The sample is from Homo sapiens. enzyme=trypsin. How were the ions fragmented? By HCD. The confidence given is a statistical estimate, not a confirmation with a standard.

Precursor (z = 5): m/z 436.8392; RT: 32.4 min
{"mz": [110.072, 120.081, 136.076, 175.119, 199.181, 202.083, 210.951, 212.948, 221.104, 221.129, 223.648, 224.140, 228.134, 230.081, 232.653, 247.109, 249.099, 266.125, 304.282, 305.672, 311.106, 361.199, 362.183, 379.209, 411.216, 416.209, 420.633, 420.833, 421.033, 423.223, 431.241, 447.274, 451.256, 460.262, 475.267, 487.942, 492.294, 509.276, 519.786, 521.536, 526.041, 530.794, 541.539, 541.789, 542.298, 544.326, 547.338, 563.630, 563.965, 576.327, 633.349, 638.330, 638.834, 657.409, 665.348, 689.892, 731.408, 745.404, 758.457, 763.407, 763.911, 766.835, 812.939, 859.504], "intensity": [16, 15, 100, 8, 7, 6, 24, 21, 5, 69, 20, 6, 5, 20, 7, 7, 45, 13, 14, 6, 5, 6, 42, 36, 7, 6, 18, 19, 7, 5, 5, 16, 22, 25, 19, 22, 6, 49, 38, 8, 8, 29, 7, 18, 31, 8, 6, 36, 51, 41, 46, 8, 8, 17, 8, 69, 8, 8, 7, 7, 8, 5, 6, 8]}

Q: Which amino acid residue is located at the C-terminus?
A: Arginine [R].

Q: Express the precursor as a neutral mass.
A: 2179.160 Da = 5 × (m/z − 1.00728).

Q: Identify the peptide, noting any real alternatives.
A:
  QHLIYM(ox)LNLHRPTC(cam)IVR: very high

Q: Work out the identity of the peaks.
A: 175.119 = y1, 745.404 = y6, 451.256 = y7^2, 519.786 = y8^2, 576.327 = y9^2, 633.349 = y10^2, 689.892 = y11^2, 460.262 = y11^3, 763.407 = y12^2, 509.276 = y12^3, 563.630 = y13^3, 266.125 = b2, 379.209 = b3, 492.294 = b4, 731.408 = y12-CH4SO^2, 249.099 = b2-NH3, 361.199 = b3-H2O, 362.183 = b3-NH3, 475.267 = b4-NH3, 638.330 = b5-NH3, 228.134 = int LN, 311.106 = int YM(ox), 110.072 = imm H, 136.076 = imm Y, 563.965 = y13^3 13C, 763.911 = y12^2 13C
Probably co-isolated: TFSNTTLLFHK, charge 3, m/z 436.90; its peaks: 431.241 = y3, 544.326 = y4, 657.409 = y5, 758.457 = y6, 859.504 = y7